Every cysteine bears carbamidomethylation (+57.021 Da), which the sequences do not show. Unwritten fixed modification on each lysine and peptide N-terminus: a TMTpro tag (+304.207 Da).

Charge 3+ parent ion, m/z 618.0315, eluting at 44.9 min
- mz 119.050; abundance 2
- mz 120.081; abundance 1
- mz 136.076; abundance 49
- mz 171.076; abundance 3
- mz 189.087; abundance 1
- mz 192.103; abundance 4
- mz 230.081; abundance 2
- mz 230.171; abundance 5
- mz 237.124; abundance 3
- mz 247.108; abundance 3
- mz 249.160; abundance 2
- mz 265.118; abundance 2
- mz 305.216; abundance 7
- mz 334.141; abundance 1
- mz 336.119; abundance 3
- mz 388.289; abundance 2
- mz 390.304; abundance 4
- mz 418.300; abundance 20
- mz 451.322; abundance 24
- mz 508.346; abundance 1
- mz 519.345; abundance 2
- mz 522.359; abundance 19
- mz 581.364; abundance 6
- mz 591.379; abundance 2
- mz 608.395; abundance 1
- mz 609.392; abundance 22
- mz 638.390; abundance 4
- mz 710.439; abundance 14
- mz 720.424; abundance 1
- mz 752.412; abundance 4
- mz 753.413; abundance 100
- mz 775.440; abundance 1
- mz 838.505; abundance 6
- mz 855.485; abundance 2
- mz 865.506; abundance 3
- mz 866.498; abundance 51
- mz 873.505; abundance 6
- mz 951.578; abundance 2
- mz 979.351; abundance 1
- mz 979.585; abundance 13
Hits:
1. IYGDIIYTSAK (99%)
Mods: only the fixed ones
Elemental formula: C74[13C]14H140N14[15N]4O24
Calculated mass: 1851.0639 Da
Error: +4.7 ppm
Protein's organism: Mus musculus
Assignments: b4 at 753.413; b5 at 866.498; imm Y at 136.076; y1 at 451.322; y3 at 609.392; b1 at 418.300; y2 at 522.359; y4 at 710.439; b6 at 979.585; whole tag at 305.216; y5 at 873.505; b2 at 581.364; a5 at 838.505; a1 at 390.304; b3 at 638.390; int TS-H2O at 171.076; int YT-H2O at 247.108; int YT-CO at 237.124; int YGD at 336.119; y5-H2O at 855.485; int YT at 265.118; y3-H2O at 591.379; int TS at 189.087

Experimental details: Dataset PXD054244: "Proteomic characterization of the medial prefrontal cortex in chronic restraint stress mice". Species: Mus musculus. Recorded for this sample: material: medial prefrontal cortex. Proteins were digested with trypsin. The mass spectrometer used for acquisition was Orbitrap Fusion Lumos.